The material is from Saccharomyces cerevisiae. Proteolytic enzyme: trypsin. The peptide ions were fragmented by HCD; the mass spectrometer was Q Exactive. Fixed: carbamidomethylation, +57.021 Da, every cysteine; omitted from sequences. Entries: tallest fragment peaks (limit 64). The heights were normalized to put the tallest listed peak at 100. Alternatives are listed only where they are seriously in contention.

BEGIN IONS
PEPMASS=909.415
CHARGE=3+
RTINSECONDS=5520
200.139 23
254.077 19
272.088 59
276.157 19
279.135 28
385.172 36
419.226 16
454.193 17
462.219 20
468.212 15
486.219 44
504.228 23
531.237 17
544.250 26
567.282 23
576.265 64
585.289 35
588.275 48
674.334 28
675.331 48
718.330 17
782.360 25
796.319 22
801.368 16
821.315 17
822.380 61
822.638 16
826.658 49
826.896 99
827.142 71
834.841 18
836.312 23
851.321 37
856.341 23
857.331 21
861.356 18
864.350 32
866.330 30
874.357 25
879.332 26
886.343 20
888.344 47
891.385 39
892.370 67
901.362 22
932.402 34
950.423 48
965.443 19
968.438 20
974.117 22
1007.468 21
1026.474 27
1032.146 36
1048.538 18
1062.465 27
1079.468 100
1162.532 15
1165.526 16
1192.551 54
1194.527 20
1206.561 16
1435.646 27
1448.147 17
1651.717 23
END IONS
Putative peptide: DSSITVAGSSGLSENEIEQM[+15.9949]VNDAEK
Match probability: 99%
Modifications: oxidation on M20
Formula: C109H180N30O49S
Explained intensity: 42%
Bond coverage: 14 of 25
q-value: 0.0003
Source protein: Import motor subunit, mitochondrial (SSC1, P0CS90)
Species: Saccharomyces cerevisiae
Neutral mass: 2725.223 Da
Residues the ladder does not order: D1-I4, G8-L12, S13-E14, N15-E16, D23-A24, E25-K26
Peaks accounted for:
m/z 276.16: y2+ +EK
m/z 462.22: y4+ +DA
m/z 576.27: y5+ +N
m/z 675.33: y6+ +V
m/z 822.38: y7+ +M[+15.9949]
m/z 950.42: y8+ +Q
m/z 1079.47: y9+ +E
m/z 1192.55: y10+ +I
m/z 1435.65: y12+ +NE
m/z 718.33: y12++
m/z 1651.72: y14+ +SE
m/z 1062.47: y20++
m/z 1162.53: y22++ +TV
m/z 504.23: b5+
m/z 674.33: b7+ +VA
m/z 932.40: y8-H2O+
m/z 531.24: y9-H2O++
m/z 588.28: y10-NH3++
m/z 272.09: b3-H2O+
m/z 385.17: b4-H2O+
m/z 486.22: b5-H2O+
m/z 585.29: b6-H2O+